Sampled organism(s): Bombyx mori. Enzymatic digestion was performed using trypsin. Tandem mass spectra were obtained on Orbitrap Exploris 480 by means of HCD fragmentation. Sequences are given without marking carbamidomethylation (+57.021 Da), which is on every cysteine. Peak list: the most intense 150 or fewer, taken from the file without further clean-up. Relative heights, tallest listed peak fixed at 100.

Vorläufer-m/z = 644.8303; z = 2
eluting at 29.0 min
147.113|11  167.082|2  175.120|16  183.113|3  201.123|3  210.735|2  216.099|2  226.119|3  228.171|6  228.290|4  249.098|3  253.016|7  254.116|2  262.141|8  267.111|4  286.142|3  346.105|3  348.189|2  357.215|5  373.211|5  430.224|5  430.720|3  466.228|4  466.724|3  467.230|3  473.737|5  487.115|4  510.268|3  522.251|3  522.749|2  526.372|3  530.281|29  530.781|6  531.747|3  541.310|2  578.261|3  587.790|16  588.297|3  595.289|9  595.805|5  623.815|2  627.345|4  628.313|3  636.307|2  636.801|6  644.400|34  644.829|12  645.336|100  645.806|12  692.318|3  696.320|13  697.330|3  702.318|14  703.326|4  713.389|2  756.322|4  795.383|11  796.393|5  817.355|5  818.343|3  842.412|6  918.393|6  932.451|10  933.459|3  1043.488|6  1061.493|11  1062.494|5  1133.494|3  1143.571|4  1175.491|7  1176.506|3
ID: VKEHVTEGFDK 99%
Mods: none | Formula: C57H89N15O19 | Explained intensity: 25% | Bond coverage: 8 of 10 | Taxon: Bombyx mori
Marked peaks: 147.11 (y1), 228.17 (b2), 262.14 (y2), 357.22 (b3), 466.23 (y4), 466.72 (y8^2+), 522.25 (y9-18^2+), 522.75 (y9-18^2+ M+1), 595.29 (y10^2+), 636.31 (precursor-17^2+), 644.83 (precursor^2+), 696.32 (y6), 795.38 (y7), 796.39 (y7 M+1), 932.45 (y8), 933.46 (y8 M+1), 1043.49 (y9-18), 1061.49 (y9), 1062.49 (y9 M+1)